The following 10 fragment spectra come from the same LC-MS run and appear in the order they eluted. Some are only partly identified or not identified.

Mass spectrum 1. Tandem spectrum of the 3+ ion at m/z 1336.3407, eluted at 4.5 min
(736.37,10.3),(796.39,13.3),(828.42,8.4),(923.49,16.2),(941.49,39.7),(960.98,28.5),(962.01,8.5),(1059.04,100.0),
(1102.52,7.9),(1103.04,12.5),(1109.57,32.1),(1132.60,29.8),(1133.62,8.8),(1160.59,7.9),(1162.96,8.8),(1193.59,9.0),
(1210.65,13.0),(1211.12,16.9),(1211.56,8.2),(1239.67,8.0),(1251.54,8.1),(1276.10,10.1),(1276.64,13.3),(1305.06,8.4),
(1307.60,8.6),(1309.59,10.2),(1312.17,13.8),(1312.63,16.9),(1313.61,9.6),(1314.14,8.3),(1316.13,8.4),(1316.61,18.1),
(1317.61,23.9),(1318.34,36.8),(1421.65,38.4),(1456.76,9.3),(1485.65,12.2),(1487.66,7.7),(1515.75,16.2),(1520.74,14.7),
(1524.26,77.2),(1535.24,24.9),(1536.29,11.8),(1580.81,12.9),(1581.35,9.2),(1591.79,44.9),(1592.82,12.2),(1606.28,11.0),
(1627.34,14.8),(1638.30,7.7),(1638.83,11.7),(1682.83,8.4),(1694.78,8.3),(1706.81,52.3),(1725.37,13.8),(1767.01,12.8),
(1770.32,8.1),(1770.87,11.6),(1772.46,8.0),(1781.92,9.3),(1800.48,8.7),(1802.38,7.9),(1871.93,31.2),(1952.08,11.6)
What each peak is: {"y6": 736.37, "y11": 1193.59, "y15": 1591.79, "y15²⁺": 796.39, "y16 +D": 1706.81, "y18²⁺ +TL": 960.98, "y20²⁺ +PV": 1059.04, "b9": 828.42, "b10 +I": 941.49, "b12 +PA": 1109.57, "b10-H2O": 923.49}
Candidate: GSSAPSILDIPAQTVM(+15.99)TTTPVTLDPSTLASDALTLMESR with an M+3 precursor
Confidence: 0.60
Alternative assignments: -
Precursor neutral mass: 4006.000 Da (M+3 peak)

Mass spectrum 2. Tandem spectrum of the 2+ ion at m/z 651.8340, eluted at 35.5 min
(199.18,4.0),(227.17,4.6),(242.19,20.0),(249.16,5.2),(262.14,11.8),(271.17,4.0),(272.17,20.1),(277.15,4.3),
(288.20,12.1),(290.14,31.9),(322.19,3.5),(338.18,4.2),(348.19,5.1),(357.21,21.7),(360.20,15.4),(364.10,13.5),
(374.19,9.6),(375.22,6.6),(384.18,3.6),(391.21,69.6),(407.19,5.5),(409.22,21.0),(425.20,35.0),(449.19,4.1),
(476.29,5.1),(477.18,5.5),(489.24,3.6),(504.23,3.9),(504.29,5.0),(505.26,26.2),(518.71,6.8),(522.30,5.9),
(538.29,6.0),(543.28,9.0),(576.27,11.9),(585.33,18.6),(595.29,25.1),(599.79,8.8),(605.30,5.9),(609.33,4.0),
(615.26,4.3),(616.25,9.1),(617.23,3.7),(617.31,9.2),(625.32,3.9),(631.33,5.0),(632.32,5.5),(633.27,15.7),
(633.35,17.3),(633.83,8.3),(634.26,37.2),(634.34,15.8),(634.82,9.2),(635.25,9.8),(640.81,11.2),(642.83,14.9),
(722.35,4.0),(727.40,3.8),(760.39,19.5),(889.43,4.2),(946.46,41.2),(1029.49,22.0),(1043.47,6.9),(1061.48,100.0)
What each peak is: {"y4": 360.20, "y5 +E": 489.24, "y6 +S": 576.27, "y8 +IA": 760.39, "y9 +E": 889.43, "y10 +G": 946.46, "y11 +N(+0.98)": 1061.48, "y12²⁺ +K": 595.29, "b2 +LK": 242.19, "b3 +N(+0.98)": 357.21, "b5 +GE": 543.28, "b7 +IA": 727.40, "y11-H2O": 1043.47, "parent-H2O²⁺": 642.83}
Candidate: LKN(+0.98)GEIASEAGGR
Confidence: 0.99
Alternative assignments: -
Molecular formula: C53H91N17O21; Bond coverage: 8 of 12; Precursor neutral mass: 1301.653 Da; Residues whose order the peaks leave open: I6-A7, A10-R13

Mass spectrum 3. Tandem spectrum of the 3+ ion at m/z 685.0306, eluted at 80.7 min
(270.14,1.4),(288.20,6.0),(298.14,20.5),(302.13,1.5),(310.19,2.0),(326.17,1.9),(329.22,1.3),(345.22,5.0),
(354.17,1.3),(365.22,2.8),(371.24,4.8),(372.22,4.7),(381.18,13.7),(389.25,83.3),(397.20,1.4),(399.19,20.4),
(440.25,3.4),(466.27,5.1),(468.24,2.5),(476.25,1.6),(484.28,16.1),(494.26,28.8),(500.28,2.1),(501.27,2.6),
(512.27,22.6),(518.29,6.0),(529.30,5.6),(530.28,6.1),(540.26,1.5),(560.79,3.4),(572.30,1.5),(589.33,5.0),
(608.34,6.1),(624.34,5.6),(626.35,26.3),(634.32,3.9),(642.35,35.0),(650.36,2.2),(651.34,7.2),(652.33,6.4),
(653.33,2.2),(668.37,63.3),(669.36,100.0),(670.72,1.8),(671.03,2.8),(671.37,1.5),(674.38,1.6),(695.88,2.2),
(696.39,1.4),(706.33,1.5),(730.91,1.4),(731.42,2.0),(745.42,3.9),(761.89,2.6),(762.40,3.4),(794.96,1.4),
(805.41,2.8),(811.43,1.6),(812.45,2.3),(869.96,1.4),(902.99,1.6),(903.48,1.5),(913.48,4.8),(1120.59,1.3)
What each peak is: {"y9²⁺": 512.27, "y10 +P": 1120.59, "y10²⁺": 560.79, "y12²⁺ +VK": 674.38, "y13²⁺ +I": 730.91, "y14²⁺ +Y": 812.45, "y15²⁺ +N(+0.98)": 869.96, "y16²⁺ +S": 913.48, "b7": 706.33, "b8 +V": 805.41}
Candidate: AGVSN(+0.98)YIVKPFTVATLQ(+0.98)DK
Confidence: 0.65
Alternative assignments: -
Precursor neutral mass: 2052.070 Da

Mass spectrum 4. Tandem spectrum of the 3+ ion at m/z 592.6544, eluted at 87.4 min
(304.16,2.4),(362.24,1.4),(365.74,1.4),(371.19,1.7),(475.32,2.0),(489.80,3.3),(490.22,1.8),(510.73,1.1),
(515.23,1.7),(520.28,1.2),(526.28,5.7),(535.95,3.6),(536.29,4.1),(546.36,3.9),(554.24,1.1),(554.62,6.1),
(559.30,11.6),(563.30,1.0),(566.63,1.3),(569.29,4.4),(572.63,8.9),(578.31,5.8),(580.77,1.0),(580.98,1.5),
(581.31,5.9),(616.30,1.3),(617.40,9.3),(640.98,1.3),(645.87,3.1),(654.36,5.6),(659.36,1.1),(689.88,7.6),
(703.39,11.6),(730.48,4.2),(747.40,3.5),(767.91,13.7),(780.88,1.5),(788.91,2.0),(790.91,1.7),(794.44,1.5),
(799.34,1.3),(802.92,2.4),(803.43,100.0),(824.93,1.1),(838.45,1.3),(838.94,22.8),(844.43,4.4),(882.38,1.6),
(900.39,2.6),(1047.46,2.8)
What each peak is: {"y2 +ER": 304.16, "y4 +GQ(+0.98)": 490.22, "y11²⁺": 645.87, "y12²⁺ +D": 703.39, "y13²⁺ +E": 767.91, "y14²⁺ +A": 803.43, "y14³⁺": 535.95, "y15²⁺ +A": 838.94, "b4": 371.19, "y14³⁺ M+1": 536.29}
Candidate: VAAEDIFVTVLKGQ(+0.98)ER
Confidence: 0.85
Alternative assignments: -
Molecular formula: C79H130N20O26; Bond coverage: 7 of 15; Precursor neutral mass: 1774.941 Da; Residues whose order the peaks leave open: I6-K12, G13-Q14, E15-R16

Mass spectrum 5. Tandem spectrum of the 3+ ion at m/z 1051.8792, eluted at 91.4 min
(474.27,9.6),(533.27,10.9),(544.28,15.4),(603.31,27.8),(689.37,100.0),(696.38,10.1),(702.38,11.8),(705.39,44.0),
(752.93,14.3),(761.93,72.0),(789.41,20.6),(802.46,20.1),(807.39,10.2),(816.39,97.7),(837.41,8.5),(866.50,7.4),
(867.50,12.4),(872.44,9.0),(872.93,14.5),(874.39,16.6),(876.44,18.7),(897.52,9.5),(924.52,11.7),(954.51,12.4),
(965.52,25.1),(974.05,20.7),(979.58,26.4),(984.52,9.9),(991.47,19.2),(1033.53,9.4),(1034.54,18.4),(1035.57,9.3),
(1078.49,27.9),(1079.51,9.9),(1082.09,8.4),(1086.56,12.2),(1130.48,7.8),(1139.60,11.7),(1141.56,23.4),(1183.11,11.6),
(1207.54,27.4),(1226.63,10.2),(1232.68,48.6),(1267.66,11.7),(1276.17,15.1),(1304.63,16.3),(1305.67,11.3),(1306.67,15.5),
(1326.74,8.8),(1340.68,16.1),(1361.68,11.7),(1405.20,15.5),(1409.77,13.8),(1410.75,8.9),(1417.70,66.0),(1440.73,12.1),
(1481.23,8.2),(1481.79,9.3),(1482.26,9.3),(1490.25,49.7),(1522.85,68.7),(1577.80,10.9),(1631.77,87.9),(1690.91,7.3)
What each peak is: {"y4": 474.27, "y5 +E": 603.31, "y6 +V": 702.38, "y7 +S": 789.41, "y8 +S": 876.44, "y9 +D": 991.47, "y10 +S": 1078.49, "y11 +Q(+0.98)": 1207.54, "y15": 1631.77, "y15²⁺": 816.39, "y16²⁺ +I": 872.93, "y19²⁺ +PLL": 1034.54, "y24²⁺": 1305.67, "b5": 544.28, "b10": 1086.56, "b13 +PLL": 1409.77, "b13²⁺": 705.39, "b14 +I": 1522.85, "b14²⁺": 761.93, "b17²⁺ +PLD": 924.52, "b18²⁺ +V": 974.05, "b20²⁺ +Q(+0.98)S": 1082.09, "b21²⁺ +D": 1139.60, "b22²⁺ +S": 1183.11, "b23²⁺ +S": 1226.63, "b24²⁺ +V": 1276.17, "b25²⁺ +E": 1340.68, "b26²⁺ +E": 1405.20, "b27²⁺ +A": 1440.73, "b28²⁺ +V": 1490.25, "y15-H2O²⁺": 807.39, "b13-H2O²⁺": 696.38, "b14-H2O²⁺": 752.93, "b18-NH3²⁺": 965.52, "b24-NH3²⁺": 1267.66, "b28-H2O²⁺": 1481.23}
Candidate: MLGELPSKETPLLIPLDVQ(+0.98)SDSSVEEAVR
Confidence: 0.99
Alternative assignments: -
Molecular formula: C137H229N33O49S; Bond coverage: 16 of 28; Precursor neutral mass: 3152.616 Da; Residues whose order the peaks leave open: M1-L5, P6-T10, P11-L13, P15-D17

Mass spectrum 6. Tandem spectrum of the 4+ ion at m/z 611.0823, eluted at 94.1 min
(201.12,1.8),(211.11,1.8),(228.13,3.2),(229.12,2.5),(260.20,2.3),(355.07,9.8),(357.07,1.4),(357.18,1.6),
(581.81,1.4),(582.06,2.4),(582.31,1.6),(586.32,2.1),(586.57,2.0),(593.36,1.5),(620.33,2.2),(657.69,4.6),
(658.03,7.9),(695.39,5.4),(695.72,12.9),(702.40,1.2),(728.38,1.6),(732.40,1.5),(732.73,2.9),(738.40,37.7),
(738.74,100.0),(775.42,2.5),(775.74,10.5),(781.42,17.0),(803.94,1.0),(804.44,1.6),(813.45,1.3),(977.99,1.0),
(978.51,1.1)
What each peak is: {"y2 +LK": 260.20, "y6": 702.40, "y10²⁺": 593.36, "y16³⁺": 620.33, "y17³⁺ +L": 658.03, "y18³⁺ +I": 695.72, "y19³⁺ +E": 738.74, "y20³⁺ +Q": 781.42, "y20⁴⁺": 586.32, "b2 +VQ": 228.13, "b3 +E": 357.18, "b2-NH3": 211.11, "b7-NH3": 738.40, "y20⁴⁺ M+1": 586.57}
Candidate: VQEILTARDDN(+0.98)EILKALEQ(+0.98)LK
Confidence: 0.75
Alternative assignments: -
Precursor neutral mass: 2440.300 Da

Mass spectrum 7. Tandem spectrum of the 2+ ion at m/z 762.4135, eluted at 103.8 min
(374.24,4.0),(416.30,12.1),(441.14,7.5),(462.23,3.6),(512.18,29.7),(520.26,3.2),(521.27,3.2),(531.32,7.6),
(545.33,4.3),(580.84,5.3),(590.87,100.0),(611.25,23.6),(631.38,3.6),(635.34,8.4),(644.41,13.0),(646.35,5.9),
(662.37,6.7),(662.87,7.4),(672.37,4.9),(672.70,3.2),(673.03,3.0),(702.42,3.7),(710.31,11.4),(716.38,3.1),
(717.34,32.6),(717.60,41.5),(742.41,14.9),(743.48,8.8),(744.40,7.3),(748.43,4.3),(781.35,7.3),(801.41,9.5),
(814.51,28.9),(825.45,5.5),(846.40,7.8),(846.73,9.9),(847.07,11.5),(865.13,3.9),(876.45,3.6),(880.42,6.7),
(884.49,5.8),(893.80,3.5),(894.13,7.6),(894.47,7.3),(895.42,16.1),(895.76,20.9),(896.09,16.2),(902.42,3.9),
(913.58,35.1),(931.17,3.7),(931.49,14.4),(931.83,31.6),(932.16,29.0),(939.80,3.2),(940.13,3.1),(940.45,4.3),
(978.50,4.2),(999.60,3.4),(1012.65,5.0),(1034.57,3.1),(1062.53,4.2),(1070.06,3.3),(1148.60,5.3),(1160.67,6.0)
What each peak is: no assignments
Candidate: unassigned
Precursor neutral mass: 1522.812 Da

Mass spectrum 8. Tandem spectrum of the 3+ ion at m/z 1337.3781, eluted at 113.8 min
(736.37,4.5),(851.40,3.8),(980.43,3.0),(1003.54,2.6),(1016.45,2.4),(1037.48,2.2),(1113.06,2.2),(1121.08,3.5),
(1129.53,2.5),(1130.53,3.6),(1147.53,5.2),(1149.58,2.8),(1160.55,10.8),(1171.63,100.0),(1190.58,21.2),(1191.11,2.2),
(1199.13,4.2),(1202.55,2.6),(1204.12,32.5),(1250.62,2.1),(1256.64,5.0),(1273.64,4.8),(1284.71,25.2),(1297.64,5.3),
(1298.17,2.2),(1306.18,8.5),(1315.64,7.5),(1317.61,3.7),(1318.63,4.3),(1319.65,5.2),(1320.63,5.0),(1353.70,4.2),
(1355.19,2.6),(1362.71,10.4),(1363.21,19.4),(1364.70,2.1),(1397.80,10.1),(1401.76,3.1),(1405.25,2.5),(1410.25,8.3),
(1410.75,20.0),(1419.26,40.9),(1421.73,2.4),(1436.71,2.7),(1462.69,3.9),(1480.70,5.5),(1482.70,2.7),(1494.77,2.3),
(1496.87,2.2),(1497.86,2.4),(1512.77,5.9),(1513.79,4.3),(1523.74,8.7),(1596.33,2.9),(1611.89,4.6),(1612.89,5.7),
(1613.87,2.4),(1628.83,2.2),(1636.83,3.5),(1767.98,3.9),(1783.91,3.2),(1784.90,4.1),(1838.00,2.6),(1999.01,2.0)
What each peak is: {"y9": 1003.54, "y11 +PA": 1171.63, "y12 +I": 1284.71, "y13 +L": 1397.80, "y14 +V": 1496.87, "y15 +D": 1611.89, "y17 +GV": 1767.98, "b21²⁺": 1121.08, "b22²⁺ +G": 1149.58, "b23²⁺ +V": 1199.13, "b24²⁺ +D": 1256.64, "b25²⁺ +V": 1306.18, "b26²⁺ +L": 1362.71, "b27²⁺ +I": 1419.26, "b26-H2O²⁺": 1353.70, "b27-H2O²⁺": 1410.25, "b27-NH3²⁺": 1410.75, "b26²⁺ M+1": 1363.21, "y15 M+1": 1612.89}
Candidate: TGTVQGLEGTKNITNEELLELGVDVLIPAAIENQITSK with an M+2 precursor
Confidence: 0.60
Alternative assignments: -
Precursor neutral mass: 4009.112 Da (M+2 peak)

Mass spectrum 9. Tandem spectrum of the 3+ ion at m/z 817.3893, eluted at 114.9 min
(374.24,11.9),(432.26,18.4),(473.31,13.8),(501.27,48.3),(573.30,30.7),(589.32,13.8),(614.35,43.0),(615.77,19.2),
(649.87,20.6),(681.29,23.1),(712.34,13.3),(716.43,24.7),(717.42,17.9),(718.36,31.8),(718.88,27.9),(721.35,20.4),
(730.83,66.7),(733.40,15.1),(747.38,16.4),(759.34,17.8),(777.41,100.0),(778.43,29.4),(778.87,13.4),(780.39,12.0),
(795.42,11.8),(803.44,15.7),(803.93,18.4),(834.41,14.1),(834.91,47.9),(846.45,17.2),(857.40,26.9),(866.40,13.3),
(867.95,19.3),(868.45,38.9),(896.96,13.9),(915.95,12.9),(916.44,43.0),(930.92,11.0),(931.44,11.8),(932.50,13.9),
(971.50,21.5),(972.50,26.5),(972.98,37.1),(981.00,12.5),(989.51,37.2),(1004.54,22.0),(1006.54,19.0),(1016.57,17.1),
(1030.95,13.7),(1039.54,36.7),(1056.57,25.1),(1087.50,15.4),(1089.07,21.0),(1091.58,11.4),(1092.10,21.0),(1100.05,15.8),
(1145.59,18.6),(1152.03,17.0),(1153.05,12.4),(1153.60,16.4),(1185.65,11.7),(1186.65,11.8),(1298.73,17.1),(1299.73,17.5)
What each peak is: {"y5": 589.32, "y6 +E": 718.36, "y8 +TI": 932.50, "y9 +G": 989.51, "b10²⁺": 615.77, "b11²⁺ +M": 681.29, "b12²⁺ +V": 730.83, "b13²⁺ +G": 759.34, "b15²⁺ +TI": 866.40, "b16²⁺ +E": 930.92, "b19²⁺ +EAL": 1087.50, "b20²⁺ +E": 1152.03, "y9-H2O": 971.50, "b15-H2O²⁺": 857.40, "y9-H2O M+1": 972.50}
Candidate: HDELPEQAFYMVGTIEEALEK with an M+1 precursor
Confidence: 0.85
Alternative assignments: -
Molecular formula: C109H165N25O37S; Bond coverage: 8 of 20; Precursor neutral mass: 2449.146 Da (M+1 peak); Residues whose order the peaks leave open: H1-Y10, T14-I15, E17-L19

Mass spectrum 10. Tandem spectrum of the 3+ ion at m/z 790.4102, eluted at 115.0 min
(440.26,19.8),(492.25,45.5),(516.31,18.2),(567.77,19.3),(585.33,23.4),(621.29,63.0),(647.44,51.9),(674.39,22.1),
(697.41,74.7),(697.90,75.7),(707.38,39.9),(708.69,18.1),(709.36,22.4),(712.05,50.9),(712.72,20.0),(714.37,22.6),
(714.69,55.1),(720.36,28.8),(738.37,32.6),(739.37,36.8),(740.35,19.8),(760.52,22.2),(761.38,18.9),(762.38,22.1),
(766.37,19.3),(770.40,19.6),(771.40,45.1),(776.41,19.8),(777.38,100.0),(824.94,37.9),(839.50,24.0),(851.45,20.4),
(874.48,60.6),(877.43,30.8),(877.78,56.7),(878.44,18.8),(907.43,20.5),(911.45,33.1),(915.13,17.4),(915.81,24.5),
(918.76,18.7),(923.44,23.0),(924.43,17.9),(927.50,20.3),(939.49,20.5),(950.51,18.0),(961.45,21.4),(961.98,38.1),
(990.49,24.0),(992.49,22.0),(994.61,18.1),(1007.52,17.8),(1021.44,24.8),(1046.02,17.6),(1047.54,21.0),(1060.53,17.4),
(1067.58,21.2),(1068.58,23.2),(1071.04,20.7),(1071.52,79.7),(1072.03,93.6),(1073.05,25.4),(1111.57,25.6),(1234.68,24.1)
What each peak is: {"y4": 492.25, "y5 +E": 621.29, "y6 +V": 720.36, "y7 +G": 777.38, "y9 +DE": 1021.44, "y10²⁺ +I": 567.77, "y19²⁺": 1071.52, "b6": 647.44, "b7 +I": 760.52, "b11": 1234.68}
Candidate: LIPPLIITDEQ(+0.98)IDEGVECLEK with an M+1 precursor
Confidence: 0.90
Alternative assignments: -
Molecular formula: C105H174N22O37S; Bond coverage: 9 of 20; Precursor neutral mass: 2368.209 Da (M+1 peak); Residues whose order the peaks leave open: P3-I6, T8-Q11, D13-E14, C18-K21

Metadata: For digestion, trypsin was used. The instrument was LTQ Orbitrap Velos, and the fragmentation method was CID.